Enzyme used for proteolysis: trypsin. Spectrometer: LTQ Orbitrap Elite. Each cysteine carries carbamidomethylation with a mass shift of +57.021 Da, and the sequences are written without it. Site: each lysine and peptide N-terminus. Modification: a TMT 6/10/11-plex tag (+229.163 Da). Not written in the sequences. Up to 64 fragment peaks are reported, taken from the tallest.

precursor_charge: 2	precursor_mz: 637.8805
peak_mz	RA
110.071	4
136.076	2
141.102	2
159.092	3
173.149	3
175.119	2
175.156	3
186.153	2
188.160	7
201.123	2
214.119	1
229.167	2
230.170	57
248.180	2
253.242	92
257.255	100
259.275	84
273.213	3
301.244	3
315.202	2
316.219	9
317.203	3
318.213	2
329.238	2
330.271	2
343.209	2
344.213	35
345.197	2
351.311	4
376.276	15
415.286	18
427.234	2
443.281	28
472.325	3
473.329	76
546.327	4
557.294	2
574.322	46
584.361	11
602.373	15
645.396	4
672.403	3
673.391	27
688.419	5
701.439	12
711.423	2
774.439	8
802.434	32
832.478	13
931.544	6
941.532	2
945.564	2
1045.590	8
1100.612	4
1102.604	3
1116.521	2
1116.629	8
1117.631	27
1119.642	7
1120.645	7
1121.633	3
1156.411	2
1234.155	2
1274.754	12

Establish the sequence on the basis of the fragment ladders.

The uncharged mass of the precursor at m/z 637.8805 (2+) is 1273.746 Da.

For the y series, read from the C-terminus and start from water plus a proton (19.018):
y1 376.276: +357.258 = K(+229.16)
y2 473.329: +97.053 = P
y3 602.373: +129.044 = E
y4 701.439: +99.066 = V
y5 832.478: +131.039 = M
y6 931.544: +99.066 = V
What remains between the final y ion and the whole peptide (MH+)? 343.21 = N with the terminal +229.16

b series, N-terminal end first, starting from the mass of a proton (1.007):
b1 344.213: +343.206 = N with the terminal +229.16
b2 443.281: +99.068 = V
b3 574.322: +131.041 = M
b4 673.391: +99.069 = V
b5 802.434: +129.043 = E
Last b -> MH+ - H2O (whole peptide): 454.31 = a gap consistent with K(+229.16) + P

This spectrum was matched to NVMVEPK, which has a computed mass of 1273.747 Da.

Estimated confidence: 99%
Fragment ions: 473.33 (y2); 230.17 (cleaved tag); 574.32 (b3); 344.21 (b1); 802.43 (b5); 443.28 (b2); 673.39 (b4); 415.29 (a2); 602.37 (y3); 376.28 (y1); 832.48 (y5); 1274.75 (parent); 701.44 (y4); 584.36 (y3-H2O); 316.22 (a1); 774.44 (a5); 931.54 (y6); 645.40 (a4); 546.33 (a3); 557.29 (b3-NH3)